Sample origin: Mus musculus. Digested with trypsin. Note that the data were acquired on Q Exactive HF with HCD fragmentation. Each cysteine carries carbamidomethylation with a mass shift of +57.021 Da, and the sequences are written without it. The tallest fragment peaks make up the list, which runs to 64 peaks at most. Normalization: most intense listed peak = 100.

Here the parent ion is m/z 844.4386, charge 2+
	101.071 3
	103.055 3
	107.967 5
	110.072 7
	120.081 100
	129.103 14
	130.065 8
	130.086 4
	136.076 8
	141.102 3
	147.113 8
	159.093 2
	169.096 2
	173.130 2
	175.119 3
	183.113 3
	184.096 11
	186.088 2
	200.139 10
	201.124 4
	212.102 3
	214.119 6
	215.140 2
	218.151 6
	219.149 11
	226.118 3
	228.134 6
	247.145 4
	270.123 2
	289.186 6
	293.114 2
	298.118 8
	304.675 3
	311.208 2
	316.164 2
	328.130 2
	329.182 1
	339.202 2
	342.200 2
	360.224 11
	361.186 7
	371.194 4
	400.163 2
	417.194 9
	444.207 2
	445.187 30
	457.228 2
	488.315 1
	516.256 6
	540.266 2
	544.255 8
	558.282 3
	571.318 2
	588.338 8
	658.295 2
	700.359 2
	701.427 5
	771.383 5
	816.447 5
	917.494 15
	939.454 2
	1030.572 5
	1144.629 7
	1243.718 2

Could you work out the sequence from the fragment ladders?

The precursor, m/z 844.4386 with charge state 2+, has neutral mass 1686.863 Da.

The y-ion series, read from the C-terminus, with a start of 19.018 (water plus a proton):
y1 147.113: +128.095 = K
y2 218.151: +71.038 = A
y3 289.186: +71.035 = A
y4 360.224: +71.038 = A
y ion 588.338: +228.114 = a gap consistent with D + L/I, or E + V
y ion 701.427: +113.089 = L/I
y ion 816.447: +115.020 = D
y ion 917.494: +101.047 = T
y ion 1030.572: +113.078 = L/I
y ion 1144.629: +114.057 = N
Step from the last y ion to MH+: 543.24 = residues not identified by this step

b series | from N-terminus | start H+ (1.007):
b ion 298.118: +297.111 = residues not identified by this step
b ion 445.187: +147.069 = F
b ion 544.255: +99.068 = V
b ion 658.295: +114.040 = N
b ion 771.383: +113.088 = L/I

Partial sequence: <297.111>FVNLTDL<228.114>AAAK. Read L as L or I.

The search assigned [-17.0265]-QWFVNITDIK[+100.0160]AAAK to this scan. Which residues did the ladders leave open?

297.111 = [-17.0265]-QW (calculated 297.111)
228.114 = K[+100.0160] (calculated 228.111)
Total: 1686.862 Da calculated, 1686.863 Da from the precursor.

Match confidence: 99%
Peaks accounted for:
imm Q	101.07
imm F	120.08
y1-H2O+	129.10
y1-NH3+	130.09
y1+	147.11
imm W	159.09
y2-H2O+	200.14
y2-NH3+	201.12
int(VN)	214.12
int(IT)	215.14
y2+	218.15
int(FV-CO)	219.15
int(NI)	228.13
int(FV)	247.15
a2+	270.12
y3+	289.19
b2+	298.12
int(NIT)	329.18
int(IK[+100.0160])	342.20
y4+	360.22
int(FVN)	361.19
int(K[+100.0160]AA)	371.19
a3+	417.19
int(NITD)	444.21
b3+	445.19
int(DIK[+100.0160])	457.23
b4+	544.26
y5+	588.34
b5+	658.30
y6+	701.43
b6+	771.38
y7+	816.45
y8+	917.49
y9+	1030.57
y10+	1144.63